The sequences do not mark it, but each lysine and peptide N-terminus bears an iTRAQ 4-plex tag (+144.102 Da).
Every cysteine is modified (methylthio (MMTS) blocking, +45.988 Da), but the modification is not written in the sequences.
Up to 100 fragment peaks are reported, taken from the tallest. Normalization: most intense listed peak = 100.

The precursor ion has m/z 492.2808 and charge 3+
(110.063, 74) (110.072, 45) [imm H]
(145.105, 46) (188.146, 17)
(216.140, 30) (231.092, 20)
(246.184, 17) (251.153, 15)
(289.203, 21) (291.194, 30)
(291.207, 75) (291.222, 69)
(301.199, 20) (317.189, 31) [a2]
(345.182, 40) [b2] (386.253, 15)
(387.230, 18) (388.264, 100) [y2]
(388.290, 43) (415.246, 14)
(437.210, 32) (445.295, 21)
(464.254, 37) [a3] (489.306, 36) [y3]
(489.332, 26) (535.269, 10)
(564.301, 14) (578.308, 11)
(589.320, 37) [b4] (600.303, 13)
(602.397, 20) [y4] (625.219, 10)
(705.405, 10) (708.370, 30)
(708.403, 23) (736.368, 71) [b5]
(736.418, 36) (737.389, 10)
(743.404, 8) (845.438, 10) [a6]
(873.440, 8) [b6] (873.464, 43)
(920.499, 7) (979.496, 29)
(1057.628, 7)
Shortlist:
- AEFPFHITPK | confident, 99%
Mods: only the fixed ones; Formula: C66[13C]6H107N15[15N]2O16; Monoisotopic mass: 1473.8224 Da; Precursor mass error: -1.2 ppm; Cleavages seen: 6 of 9; Neutral mass: 1473.821 Da; Stretches of unproven order: A1-E2, F3-P4, P9-K10

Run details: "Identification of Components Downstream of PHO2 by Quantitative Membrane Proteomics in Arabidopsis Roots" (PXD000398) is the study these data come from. Derived from Arabidopsis thaliana. Root membrane proteins were digested with trypsin, labelled with iTRAQ 4-plex and fractionated by SCX. LC-MS/MS ran on a Waters Q-TOF Premier (replicate 1) or an AB SCIEX TripleTOF 5600 (replicates 2 and 3). The sample: material: root; fraction: SCX fraction 48. Protein cleavage by trypsin. Analysis was carried out on TripleTOF 5600.